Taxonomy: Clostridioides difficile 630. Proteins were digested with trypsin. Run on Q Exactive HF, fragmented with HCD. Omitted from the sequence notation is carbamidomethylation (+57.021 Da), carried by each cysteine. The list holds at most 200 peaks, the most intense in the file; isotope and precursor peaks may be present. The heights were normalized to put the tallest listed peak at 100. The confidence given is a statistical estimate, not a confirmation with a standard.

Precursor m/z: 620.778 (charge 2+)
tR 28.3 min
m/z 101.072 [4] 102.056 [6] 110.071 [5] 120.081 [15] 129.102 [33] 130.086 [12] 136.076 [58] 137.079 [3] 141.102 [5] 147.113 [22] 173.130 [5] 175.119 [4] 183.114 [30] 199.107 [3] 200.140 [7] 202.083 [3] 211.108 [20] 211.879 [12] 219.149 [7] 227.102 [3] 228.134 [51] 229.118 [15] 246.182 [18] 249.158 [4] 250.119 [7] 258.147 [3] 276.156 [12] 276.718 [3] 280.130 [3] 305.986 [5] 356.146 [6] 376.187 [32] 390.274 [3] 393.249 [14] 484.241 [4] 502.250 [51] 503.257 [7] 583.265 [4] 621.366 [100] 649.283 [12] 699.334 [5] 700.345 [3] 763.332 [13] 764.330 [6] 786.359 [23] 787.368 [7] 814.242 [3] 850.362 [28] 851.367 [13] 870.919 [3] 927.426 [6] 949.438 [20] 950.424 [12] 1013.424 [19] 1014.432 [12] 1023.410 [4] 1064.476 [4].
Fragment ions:
ion	m/z
y1 +K	147.113
y2 +E	276.156
y4 +PE	502.250
y5 +M[+15.9949]	649.283
y6 +N	763.332
y7 +S	850.362
y8 +Y	1013.424
b2 +LN	228.134
y1-H2O	129.102
y1-NH3	130.086
y2-H2O	258.147
y4-H2O	484.241
y6-CH4SO	699.334
y7-CH4SO	786.359
b2-NH3	211.108
a2	200.140
internal PE-CO	199.107
internal SN	202.083
internal PE	227.102
internal PEE	356.146
imm E	102.056
imm Y	136.076
imm Y+i	137.079
y4+i	503.257
y6+i	764.330
y7-CH4SO+i	787.368
y7+i	851.367
y8+i	1014.432
Match: LNYSNM[+15.9949]PEEK (confidence 99%)
Molecular formula: C52H81N13O20S | Explained intensity: 56% | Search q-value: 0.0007 | Organism: Clostridioides difficile | Observed mass: 1239.541 Da | Order taken from the database: L1-N2, P7-E8